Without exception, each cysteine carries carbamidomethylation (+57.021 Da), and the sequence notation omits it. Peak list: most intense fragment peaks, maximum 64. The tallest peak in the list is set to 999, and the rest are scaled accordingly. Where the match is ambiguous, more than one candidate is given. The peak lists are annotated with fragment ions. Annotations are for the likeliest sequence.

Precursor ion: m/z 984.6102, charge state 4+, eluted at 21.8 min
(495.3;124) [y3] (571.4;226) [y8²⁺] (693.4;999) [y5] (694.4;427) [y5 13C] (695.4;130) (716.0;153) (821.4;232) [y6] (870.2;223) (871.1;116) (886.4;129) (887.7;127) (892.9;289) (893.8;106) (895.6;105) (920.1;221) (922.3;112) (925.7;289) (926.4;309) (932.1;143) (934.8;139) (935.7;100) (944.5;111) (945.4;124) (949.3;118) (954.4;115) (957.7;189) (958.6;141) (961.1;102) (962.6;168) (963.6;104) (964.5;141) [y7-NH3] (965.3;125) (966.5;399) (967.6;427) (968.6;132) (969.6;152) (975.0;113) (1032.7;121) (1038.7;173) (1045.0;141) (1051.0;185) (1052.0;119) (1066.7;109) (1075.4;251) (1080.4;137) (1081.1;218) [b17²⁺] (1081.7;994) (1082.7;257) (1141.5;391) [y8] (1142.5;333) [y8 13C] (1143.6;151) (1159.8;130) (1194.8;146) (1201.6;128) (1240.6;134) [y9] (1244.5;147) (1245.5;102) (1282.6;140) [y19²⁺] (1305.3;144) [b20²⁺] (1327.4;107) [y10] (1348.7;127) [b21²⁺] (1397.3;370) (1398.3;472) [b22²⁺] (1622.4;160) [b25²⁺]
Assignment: TTYCRPSCCVSSCCRPQCCQSVCCQPTCCR
Probability correct: 90%
Not ruled out: none
Modified residues: only the fixed ones
Calculated mass: 3934.4564 Da
Matched intensity: 33%
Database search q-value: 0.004
Neutral mass: 3934.412 Da
Order not fixed by the main ion series: T1-S11, S12-Q17, C18-Q20, P26-T27, C28-R30

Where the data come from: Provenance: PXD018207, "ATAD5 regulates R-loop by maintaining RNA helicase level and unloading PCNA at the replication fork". This one is from Homo sapiens. Sample details: strain: HEK293T; material: nuclear extract; extract: Strep-Tactin pull-down. The protein sample was treated with trypsin for digestion. The fragmentation method was CID, and the measurements were made on Orbitrap Fusion Lumos. Fragment m/z values are accurate only to about 0.5.